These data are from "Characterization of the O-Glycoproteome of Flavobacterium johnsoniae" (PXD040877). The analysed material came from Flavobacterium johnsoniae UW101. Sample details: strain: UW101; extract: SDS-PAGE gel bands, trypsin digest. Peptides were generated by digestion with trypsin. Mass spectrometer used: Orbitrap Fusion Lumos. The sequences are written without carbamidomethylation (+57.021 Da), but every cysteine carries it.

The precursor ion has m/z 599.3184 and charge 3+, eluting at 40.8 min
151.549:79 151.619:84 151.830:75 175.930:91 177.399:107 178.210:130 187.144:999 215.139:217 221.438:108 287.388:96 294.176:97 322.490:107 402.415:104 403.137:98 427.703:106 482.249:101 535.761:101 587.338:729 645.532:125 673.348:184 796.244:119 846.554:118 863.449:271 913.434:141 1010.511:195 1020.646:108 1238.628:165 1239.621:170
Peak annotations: [(187.144, "a2"), (215.139, "b2"), (294.176, "y5^2+"), (587.338, "y5"), (673.348, "b6"), (863.449, "y7"), (1010.511, "y8"), (1238.628, "y10"), (1239.621, "y10 13C")]
Top hit: TLNTKDLFFEPTLEK
ID confidence: 90%
Next best: none found
Modifications: none
Monoisotopic mass: 1794.9404 Da
Precursor error: -3.9 ppm
Share of listed intensity explained: 60%
Species: Flavobacterium johnsoniae
Neutral mass: 1794.933 Da
Stretches of unproven order: T1-L2, N3-K5, F9-E10, P11-K15